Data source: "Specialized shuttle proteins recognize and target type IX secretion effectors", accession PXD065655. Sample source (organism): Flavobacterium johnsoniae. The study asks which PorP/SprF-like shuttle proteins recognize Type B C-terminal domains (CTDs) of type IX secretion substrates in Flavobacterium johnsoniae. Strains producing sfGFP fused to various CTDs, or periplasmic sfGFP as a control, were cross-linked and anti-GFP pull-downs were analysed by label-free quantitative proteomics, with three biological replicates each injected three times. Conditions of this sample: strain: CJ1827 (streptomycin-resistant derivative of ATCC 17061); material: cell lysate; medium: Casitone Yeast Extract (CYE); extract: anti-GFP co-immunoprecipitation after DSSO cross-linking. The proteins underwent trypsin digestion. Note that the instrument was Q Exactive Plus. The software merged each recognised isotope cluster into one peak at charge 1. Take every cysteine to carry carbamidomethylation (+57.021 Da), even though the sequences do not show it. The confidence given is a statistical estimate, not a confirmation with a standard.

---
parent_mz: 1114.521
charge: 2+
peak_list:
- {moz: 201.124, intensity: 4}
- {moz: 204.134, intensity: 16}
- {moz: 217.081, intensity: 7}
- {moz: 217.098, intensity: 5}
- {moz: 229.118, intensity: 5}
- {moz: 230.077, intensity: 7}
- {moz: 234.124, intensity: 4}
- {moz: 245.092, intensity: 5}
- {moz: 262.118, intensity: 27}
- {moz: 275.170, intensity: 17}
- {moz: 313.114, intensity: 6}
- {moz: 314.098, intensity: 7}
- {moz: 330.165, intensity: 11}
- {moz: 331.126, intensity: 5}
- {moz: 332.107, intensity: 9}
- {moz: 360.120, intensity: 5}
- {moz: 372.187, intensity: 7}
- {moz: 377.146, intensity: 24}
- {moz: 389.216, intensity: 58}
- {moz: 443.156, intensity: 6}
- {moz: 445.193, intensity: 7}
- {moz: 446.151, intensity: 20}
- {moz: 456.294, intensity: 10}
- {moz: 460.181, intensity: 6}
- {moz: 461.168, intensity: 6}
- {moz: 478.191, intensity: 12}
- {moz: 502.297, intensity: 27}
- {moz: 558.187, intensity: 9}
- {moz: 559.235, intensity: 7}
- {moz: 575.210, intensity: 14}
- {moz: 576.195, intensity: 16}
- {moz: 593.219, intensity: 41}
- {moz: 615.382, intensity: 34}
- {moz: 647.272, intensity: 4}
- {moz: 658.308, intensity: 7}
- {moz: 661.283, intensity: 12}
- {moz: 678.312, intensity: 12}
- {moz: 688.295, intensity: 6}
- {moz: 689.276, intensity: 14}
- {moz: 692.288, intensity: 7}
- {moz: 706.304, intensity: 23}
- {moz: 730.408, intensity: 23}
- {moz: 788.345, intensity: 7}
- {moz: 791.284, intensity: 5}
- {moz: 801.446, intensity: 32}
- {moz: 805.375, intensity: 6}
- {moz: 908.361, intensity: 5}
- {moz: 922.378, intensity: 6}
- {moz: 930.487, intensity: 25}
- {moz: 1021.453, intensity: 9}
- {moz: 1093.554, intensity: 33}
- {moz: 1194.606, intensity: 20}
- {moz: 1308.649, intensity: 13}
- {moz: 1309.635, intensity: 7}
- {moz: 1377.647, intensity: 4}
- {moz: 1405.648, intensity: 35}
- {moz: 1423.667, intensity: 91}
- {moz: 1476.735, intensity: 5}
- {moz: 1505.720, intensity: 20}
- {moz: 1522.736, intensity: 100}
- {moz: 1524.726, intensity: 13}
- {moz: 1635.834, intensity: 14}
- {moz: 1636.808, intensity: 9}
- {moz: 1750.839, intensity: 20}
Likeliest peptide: FNDTDIVS[Formyl]NTYEADLINAGK, probability 90%
Mods: formylation on S8; Share of listed intensity explained: 87%; Protein match: PKD domain containing protein (Fjoh_1123, A5FKW5); Protein positions: 897-916; Residues whose order the peaks leave open: F1-N2, G19-K20
Annotation:
204.134	y2
275.170	y3
389.216	y4
502.297	y5
615.382	y6
730.408	y7
801.446	y8
930.487	y9
1093.554	y10
1194.606	y11
1308.649	y12
1423.667	y13
1522.736	y14
1635.834	y15
1750.839	y16
262.118	b2
377.146	b3
478.191	b4
593.219	b5
706.304	b6
805.375	b7
372.187	y4-NH3
1405.648	y13-H2O
1505.720	y14-NH3
245.092	b2-NH3
360.120	b3-NH3
460.181	b4-H2O
461.168	b4-NH3
575.210	b5-H2O
576.195	b5-NH3
688.295	b6-H2O
689.276	b6-NH3
788.345	b7-NH3
234.124	a2
678.312	a6
201.124	internal-DI-CO
217.081	internal-DT
229.118	internal-DI
230.077	internal-ND
313.114	internal-NDT-H2O
314.098	internal-DTD-H2O
330.165	internal-TDI
331.126	internal-NDT
332.107	internal-DTD
445.193	internal-DTDI
446.151	internal-NDTD